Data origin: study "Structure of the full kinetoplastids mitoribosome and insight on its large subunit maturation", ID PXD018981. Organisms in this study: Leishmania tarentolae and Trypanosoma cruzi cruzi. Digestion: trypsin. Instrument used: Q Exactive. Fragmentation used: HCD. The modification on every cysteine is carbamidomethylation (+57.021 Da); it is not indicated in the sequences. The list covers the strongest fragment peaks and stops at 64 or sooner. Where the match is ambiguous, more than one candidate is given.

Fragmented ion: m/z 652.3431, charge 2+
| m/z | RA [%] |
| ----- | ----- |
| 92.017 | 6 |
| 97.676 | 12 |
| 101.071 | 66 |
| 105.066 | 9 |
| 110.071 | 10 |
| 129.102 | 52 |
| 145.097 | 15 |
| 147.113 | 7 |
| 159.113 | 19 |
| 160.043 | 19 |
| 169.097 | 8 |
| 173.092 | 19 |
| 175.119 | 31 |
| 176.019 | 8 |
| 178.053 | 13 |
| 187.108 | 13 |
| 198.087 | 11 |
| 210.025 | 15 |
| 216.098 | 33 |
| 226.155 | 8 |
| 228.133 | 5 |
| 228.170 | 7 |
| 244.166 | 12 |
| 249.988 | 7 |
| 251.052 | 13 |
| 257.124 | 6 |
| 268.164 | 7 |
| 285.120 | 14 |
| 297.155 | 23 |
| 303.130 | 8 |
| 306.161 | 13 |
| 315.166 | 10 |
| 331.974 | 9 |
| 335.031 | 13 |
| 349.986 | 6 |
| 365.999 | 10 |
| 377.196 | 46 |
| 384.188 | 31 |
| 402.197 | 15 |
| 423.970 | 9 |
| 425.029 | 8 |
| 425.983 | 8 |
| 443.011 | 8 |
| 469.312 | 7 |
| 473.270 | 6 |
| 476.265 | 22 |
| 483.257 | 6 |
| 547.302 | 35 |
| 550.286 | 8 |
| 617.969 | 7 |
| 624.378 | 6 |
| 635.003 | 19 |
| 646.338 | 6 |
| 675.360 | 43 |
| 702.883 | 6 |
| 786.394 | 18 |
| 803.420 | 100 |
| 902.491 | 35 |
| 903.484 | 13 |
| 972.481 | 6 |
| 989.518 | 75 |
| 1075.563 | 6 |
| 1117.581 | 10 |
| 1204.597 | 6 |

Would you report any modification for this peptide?
None.

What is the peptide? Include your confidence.
VSQSVQQAVAMR 99%

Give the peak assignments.
imm. Q	101.071
a(2)	159.113
b(2)-H2O	169.097
y(1)	175.119
b(2)	187.108
int(SQ-H2O)	198.087
int(SQ)	216.098
int(VQ)	228.133
int(QQ)	257.124
int(SQS-H2O)	285.120
b(3)-H2O	297.155
int(SQS)	303.130
y(2)	306.161
b(3)	315.166
y(3)	377.196
b(4)-H2O	384.188
b(4)	402.197
y(4)	476.265
b(5)-H2O	483.257
y(5)	547.302
y(10)-H2O^2+	550.286
y(6)	675.360
y(7)-NH3	786.394
y(7)	803.420
y(8)	902.491
y(9)	989.518
y(10)	1117.581

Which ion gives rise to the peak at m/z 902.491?
mz=902.491; ion=y(8); description=the last 8 residues (VQQAVAMR), charge 1+